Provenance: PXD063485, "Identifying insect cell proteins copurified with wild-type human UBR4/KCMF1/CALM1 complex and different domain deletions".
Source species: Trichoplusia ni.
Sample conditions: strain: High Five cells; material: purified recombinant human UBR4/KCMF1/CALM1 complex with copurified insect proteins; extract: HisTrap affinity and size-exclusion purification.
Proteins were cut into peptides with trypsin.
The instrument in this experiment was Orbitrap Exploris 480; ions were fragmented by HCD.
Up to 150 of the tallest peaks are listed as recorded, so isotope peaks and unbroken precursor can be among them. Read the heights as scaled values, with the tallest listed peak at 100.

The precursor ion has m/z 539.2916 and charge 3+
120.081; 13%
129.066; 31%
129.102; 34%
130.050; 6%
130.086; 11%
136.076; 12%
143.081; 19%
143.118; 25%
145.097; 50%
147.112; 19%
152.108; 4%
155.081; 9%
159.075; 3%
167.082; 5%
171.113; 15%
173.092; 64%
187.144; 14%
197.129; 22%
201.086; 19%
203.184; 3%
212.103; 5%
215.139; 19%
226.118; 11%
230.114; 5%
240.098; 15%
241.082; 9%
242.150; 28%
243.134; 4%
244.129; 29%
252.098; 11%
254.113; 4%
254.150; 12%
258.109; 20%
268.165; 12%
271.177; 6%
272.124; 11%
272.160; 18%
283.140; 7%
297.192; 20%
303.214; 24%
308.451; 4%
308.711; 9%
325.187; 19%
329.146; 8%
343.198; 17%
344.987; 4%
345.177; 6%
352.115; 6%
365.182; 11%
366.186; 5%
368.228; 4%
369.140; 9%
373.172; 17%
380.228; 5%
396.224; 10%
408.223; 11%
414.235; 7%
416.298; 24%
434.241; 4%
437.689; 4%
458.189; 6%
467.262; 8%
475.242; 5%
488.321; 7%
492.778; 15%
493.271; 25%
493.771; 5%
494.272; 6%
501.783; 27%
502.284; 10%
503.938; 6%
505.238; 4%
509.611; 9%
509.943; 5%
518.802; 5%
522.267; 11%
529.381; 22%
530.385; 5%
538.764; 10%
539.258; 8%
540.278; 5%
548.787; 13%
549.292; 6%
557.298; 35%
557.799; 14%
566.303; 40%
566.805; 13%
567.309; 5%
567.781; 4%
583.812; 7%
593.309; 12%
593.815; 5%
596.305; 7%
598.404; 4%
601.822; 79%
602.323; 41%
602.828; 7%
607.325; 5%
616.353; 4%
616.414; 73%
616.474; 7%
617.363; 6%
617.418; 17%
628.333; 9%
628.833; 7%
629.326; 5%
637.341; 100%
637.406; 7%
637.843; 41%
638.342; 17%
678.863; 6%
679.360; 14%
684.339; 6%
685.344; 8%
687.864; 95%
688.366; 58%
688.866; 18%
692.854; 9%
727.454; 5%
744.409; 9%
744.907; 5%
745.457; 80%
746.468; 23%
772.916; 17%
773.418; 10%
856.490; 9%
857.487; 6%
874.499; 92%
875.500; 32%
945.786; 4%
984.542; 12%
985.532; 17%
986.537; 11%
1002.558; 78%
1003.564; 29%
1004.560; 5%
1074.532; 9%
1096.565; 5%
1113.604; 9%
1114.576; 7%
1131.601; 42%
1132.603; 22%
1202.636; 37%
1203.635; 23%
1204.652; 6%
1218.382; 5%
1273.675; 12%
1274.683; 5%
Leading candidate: AGLTAAEQEESLLRK (confidence 99%)
Theoretical neutral mass: 1614.8577 Da
Precursor error: -2.9 ppm
Intensity explained: 82%
Bonds covered: 14 of 14
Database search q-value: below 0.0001
Protein: SAGA-associated factor 29 isoform X1 (LOC113503860, A0A7E5WM72)
Location: 72-86
Neutral mass: 1614.853 Da
Residues whose order the peaks leave open: none
Matched peaks:
129.07: b2
129.10: y1-H2O
130.09: y1-NH3
143.08: AA internal
143.12: GL-CO internal
145.10: TA-CO internal
147.11: y1
155.08: TA-H2O internal
171.11: GL internal
173.09: TA internal
187.14: LT-CO internal
197.13: LT-H2O internal
201.09: AE internal
215.14: LT internal
226.12: TAA-H2O internal
230.11: EQ-CO internal
240.10: EQ-H2O internal
242.15: b3
244.13: TAA internal
254.11: AAE-H2O internal
254.15: GLT-H2O internal
258.11: EQ internal
272.12: AAE internal
272.16: GLT internal
303.21: y2
308.71: y5²⁺
325.19: b4-H2O
329.15: AEQ internal
343.20: b4
373.17: TAAE internal
396.22: b5-H2O
414.24: b5
416.30: y3
458.19: AEQE internal
467.26: b6-H2O
492.78: y8-H2O²⁺
493.27: y8-NH3²⁺
493.77: y8-NH3²⁺+i
501.78: y8²⁺
502.28: y8²⁺+i
529.38: y4
530.39: y4+i
557.30: y9-H2O²⁺
557.80: y9-H2O²⁺+i
566.30: y9²⁺
566.81: y9²⁺+i
567.31: y9²⁺+2i
593.31: y10-NH3²⁺
593.82: y10-NH3²⁺+i
596.31: b7-H2O
598.40: y5-H2O
601.82: y10²⁺
602.32: y10²⁺+i
602.83: y10²⁺+2i
616.41: y5
617.42: y5+i
628.33: y11-H2O²⁺
628.83: y11-H2O²⁺+i
637.34: y11²⁺
637.84: y11²⁺+i
638.34: y11²⁺+2i
678.86: y12-H2O²⁺
687.86: y12²⁺
688.37: y12²⁺+i
688.87: y12²⁺+2i
744.41: y13²⁺
744.91: y13²⁺+i
745.46: y6
772.92: y14²⁺
773.42: y14²⁺+i
856.49: y7-H2O
857.49: y7-H2O+i
874.50: y7
875.50: y7+i
984.54: y8-H2O
985.53: y8-NH3
986.54: y8-NH3+i
1002.56: y8
1003.56: y8+i
1004.56: y8+2i
1114.58: y9-NH3
1131.60: y9
1132.60: y9+i
1202.64: y10
1203.64: y10+i
1273.68: y11
1274.68: y11+i